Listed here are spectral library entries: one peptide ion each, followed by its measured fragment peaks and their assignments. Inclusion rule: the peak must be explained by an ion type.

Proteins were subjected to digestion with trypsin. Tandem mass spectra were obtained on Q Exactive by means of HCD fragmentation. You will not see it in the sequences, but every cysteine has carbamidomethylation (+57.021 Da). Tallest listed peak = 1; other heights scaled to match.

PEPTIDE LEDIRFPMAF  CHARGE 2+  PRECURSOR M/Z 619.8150
- 86.097|1.000 <immonium L/I>
- 102.055|0.099 <immonium E>
- 120.080|0.329 <immonium F>
- 166.085|0.426 <y1>
- 215.138|0.274 <a2>
- 237.122|0.185 <y2>
- 243.132|0.161 <b2>
- 774.406|0.108 <b6>
- 881.465|0.142 <y7>
- 974.501|0.069 <a8>
- 996.492|0.280 <y8>
- 1002.504|0.272 <b8>
- 1073.541|0.187 <b9>
Estimated confidence: very strong, 99%

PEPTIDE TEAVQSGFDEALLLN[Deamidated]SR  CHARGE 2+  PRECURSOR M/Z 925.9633
- 143.118|0.495 <AV-CO internal>
- 171.113|0.208 <AV internal>
- 175.118|0.645 <y1>
- 216.097|0.234 <QS internal>
- 228.134|0.198 <VQ internal>
- 231.096|0.469 <b2>
- 262.150|1.000 <y2>
- 302.133|0.895 <b3>
- 377.177|0.589 <y3>
- 401.206|0.231 <b4>
- 490.260|0.388 <y4>
- 603.342|0.308 <y5>
- 1235.631|0.485 <y11>
- 1322.658|0.917 <y12>
- 1450.707|0.292 <y13>
Estimated confidence: very strong, 99%

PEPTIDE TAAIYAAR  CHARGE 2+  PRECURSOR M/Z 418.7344
- 74.060|0.269 <a1>
- 86.097|1.000 <immonium L/I>
- 136.075|0.331 <immonium Y>
- 145.096|0.964 <a2>
- 173.091|0.812 <b2>
- 175.118|0.562 <y1>
- 207.112|0.559 <YA-CO internal>
- 235.106|0.156 <YA internal>
- 244.128|0.496 <b3>
- 317.190|0.159 <y3>
- 480.254|0.678 <y4>
- 593.336|0.354 <y5>
- 664.374|0.700 <y6>
Estimated confidence: very strong, 99%

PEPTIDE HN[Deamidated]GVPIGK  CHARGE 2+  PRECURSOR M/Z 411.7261
- 70.066|0.821 <immonium P>
- 72.081|0.557 <immonium V>
- 84.081|0.540 <immonium K-NH3>
- 86.097|0.912 <immonium L/I>
- 110.071|1.000 <immonium H>
- 129.102|0.876 <y1-H2O>
- 130.086|0.297 <y1-NH3>
- 147.112|0.463 <y1>
- 157.097|0.130 <GV internal>
- 186.123|0.207 <y2-H2O>
- 204.133|0.668 <y2>
- 253.092|0.250 <b2>
- 402.722|0.243 <parent-H2O++>
- 409.180|0.480 <b4>
- 414.269|0.361 <y4>
- 570.358|0.187 <y6>
- 619.314|0.114 <b6>
- 685.384|0.190 <y7>
Estimated confidence: very strong, 99%